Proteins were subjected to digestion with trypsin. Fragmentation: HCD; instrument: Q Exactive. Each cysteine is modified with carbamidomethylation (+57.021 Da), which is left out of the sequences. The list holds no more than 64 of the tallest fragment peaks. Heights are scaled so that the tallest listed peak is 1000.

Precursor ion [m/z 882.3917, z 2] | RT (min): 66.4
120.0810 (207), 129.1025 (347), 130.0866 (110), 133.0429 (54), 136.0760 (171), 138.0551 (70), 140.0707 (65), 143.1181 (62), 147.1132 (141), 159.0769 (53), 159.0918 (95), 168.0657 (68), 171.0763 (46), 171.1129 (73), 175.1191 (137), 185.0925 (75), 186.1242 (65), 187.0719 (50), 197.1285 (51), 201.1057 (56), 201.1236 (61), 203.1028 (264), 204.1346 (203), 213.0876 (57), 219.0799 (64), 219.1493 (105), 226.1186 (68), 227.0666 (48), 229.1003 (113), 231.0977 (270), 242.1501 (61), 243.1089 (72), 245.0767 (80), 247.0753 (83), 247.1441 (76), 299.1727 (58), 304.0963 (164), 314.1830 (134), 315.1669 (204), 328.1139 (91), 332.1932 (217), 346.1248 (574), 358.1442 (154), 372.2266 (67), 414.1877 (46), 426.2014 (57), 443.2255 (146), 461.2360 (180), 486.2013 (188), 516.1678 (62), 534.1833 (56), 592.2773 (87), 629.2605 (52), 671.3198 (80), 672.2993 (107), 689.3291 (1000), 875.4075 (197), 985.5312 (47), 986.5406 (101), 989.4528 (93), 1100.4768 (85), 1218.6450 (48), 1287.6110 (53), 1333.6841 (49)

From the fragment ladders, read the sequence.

The precursor is at m/z 882.3917, its charge is 2+, and its neutral mass is 1762.769 Da.

Reading from the C-terminal end, the y series starts at water plus a proton (19.018):
y1 147.1132: +128.0954 = K
y2 204.1346: +57.0214 = G
y3 332.1932: +128.0586 = Q
y4 461.2360: +129.0428 = E
y5 592.2773: +131.0413 = M
y6 689.3291: +97.0518 = P
y7 875.4075: +186.0784 = W
y8 989.4528: +114.0453 = N
y 1287.6110: +298.1582 = a stretch of undetermined residues
Delta (MH+ - last y): 476.17 = a stretch of undetermined residues

b series, reading in from the N-terminus, initial value a proton (1.007):
b2 231.0977: +230.0904 = possibly E + T, or M + V
b3 346.1248: +115.0271 = D
b5 534.1833: +188.0585 = possibly G + M

Between the cleavages of b 346.1248 and y 1287.6110, by the precursor mass: 131.05 = M
Between the cleavages of b 534.1833 and y 1287.6110, by the precursor mass: 57.01 = G
Between the cleavages of b 534.1833 and y 989.4528, by the precursor mass: 241.15 = possibly L/I + Q

Reading, N- to C-terminus: [230.0904 Da]DMG[241.15 Da]NWPMEQGK (unresolved stretches are given as masses).

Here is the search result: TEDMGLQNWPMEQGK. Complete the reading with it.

- TE: calculated 230.090, observed 230.0904
- LQ: calculated 241.143, observed 241.15
Total: 1762.765 Da calculated, 1762.769 Da from the precursor.

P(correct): 99%
Annotated peaks: 129.1025 y1-H2O, 130.0866 y1-NH3, 143.1181 int. GL-CO, 147.1132 y1, 159.0918 imm(W), 171.1129 int. GL, 186.1242 y2-H2O, 201.1057 int. PM-CO, 203.1028 a2, 204.1346 y2, 213.0876 b2-H2O, 219.0799 int. DM-CO, 227.0666 int. ED-H2O, 229.1003 int. PM, 231.0977 b2, 242.1501 int. LQ, 243.1089 int. QN, 245.0767 int. ED, 247.0753 int. DM, 299.1727 int. GLQ, 304.0963 int. DMG, 314.1830 y3-H2O, 315.1669 y3-NH3, 328.1139 b3-H2O, 332.1932 y3, 346.1248 b3, 358.1442 int. PME, 443.2255 y4-H2O, 461.2360 y4, 486.2013 int. PMEQ, 534.1833 b5, 592.2773 y5, 629.2605 b6-H2O, 671.3198 y6-H2O, 672.2993 y6-NH3, 689.3291 y6, 875.4075 y7, 989.4528 y8, 1100.4768 y9-NH3, 1287.6110 y11